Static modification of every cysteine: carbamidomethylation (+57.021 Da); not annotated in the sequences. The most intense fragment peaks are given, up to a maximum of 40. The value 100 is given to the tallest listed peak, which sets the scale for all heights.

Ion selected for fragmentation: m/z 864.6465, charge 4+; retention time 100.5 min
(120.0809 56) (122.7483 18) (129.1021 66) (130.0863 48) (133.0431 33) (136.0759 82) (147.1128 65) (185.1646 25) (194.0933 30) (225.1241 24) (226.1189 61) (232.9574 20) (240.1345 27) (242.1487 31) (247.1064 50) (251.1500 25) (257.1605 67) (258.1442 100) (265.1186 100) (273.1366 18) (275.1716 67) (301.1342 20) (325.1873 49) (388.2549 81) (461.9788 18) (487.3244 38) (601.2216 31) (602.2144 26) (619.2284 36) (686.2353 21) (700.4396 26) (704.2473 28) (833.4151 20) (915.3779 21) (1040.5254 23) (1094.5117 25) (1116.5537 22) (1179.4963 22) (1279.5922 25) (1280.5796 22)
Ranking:
  EYCGHGIGEGFHEEPQVLHYDADDGGVVLQK: good
Modifications: only the fixed ones
Formula: C151H219N41O51S
Calculated mass: 3454.5524 Da
Backbone bonds with an ion: 7 of 30
Source protein: Methionine aminopeptidase (map2, B4F2D4)
Protein positions: 167-197
Taxon: Proteus mirabilis
Neutral mass: 3454.557 Da
Ions assigned:
y(1) +K: 147.1128
y(2) +Q: 275.1716
y(3) +L: 388.2549
y(4) +V: 487.3244
y(7) +GGV: 700.4396
y(11): 1116.5537
b(6): 704.2473
y(1)-H2O: 129.1021
y(1)-NH3: 130.0863
y(2)-H2O: 257.1605
y(2)-NH3: 258.1442
b(6)-H2O: 686.2353
a(2): 265.1186
int. PQ: 226.1189
int. LQ: 242.1487
int. LH: 251.1500
int. PQV: 325.1873
imm. F: 120.0809
imm. C(cam): 133.0431
imm. Y: 136.0759

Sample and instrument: Species listed for the study: Candida albicans and Proteus mirabilis HI4320. Conditions of this sample: strain: HI4320; medium: KBM cell culture medium; treatment: none (unconditioned medium); time: 5 h. Digested with trypsin. Which instrument? Q Exactive HF.